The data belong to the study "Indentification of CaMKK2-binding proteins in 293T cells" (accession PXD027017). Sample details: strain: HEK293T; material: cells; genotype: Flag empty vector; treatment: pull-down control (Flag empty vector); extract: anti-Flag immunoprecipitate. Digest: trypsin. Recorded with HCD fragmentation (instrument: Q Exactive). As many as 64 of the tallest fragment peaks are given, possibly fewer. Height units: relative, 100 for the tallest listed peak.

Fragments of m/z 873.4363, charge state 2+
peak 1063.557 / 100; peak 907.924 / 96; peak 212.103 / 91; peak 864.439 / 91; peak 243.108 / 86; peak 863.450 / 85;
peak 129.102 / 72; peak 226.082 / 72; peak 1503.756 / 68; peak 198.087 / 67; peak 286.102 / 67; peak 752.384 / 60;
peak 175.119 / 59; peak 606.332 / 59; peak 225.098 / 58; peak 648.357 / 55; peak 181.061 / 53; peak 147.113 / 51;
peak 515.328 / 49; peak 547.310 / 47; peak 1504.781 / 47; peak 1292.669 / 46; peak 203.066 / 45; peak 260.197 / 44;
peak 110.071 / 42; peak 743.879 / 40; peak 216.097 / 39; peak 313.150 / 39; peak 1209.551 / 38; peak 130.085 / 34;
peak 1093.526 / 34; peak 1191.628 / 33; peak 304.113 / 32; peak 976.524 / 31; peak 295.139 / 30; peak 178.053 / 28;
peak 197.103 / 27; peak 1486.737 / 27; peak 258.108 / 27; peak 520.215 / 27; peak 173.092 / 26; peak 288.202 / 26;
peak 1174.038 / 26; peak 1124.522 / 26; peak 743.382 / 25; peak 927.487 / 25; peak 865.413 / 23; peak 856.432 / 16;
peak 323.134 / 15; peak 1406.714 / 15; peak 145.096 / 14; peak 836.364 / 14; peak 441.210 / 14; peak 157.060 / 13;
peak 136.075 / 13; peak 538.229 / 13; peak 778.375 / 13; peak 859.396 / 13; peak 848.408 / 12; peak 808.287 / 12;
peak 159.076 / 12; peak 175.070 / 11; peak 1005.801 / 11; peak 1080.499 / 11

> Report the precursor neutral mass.
First m/z − 1.00728, then × 2: 1744.858 Da.

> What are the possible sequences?
1. QNPNTQSLSQTGTELK, probability 99%

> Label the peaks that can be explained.
m/z 147.113: y_1
m/z 260.197: y_2
m/z 547.310: y_5
m/z 648.357: y_6
m/z 863.450: y_8
m/z 976.524: y_9
m/z 1063.557: y_10
m/z 1191.628: y_11
m/z 1292.669: y_12
m/z 1406.714: y_13
m/z 1503.756: y_14
m/z 752.384: y_14²⁺
m/z 243.108: b_2
m/z 129.102: y_1-H2O
m/z 130.085: y_1-NH3
m/z 1486.737: y_14-NH3
m/z 743.382: y_14-H2O²⁺
m/z 743.879: y_14-NH3²⁺
m/z 225.098: b_2-H2O
m/z 226.082: b_2-NH3
m/z 323.134: b_3-NH3
m/z 538.229: b_5-NH3
m/z 865.413: b_8-H2O
m/z 1080.499: b_10-H2O
m/z 864.439: p-H2O²⁺
m/z 159.076: int(TG)
m/z 198.087: int(NT-H2O)
m/z 212.103: int(NP)
m/z 216.097: int(NT)
m/z 295.139: int(PNT-H2O)
m/z 313.150: int(PNT)
m/z 441.210: int(PNTQ)

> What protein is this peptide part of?
ATP-dependent DNA helicase DDX11 (DDX11, Q96FC9), residues 461 to 476 (shared; other genes: 1).

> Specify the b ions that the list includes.
b2.

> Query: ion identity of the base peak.
Peak at m/z 1063.557, assigned y_10: the last 10 residues (SLSQTGTELK), charge 1+.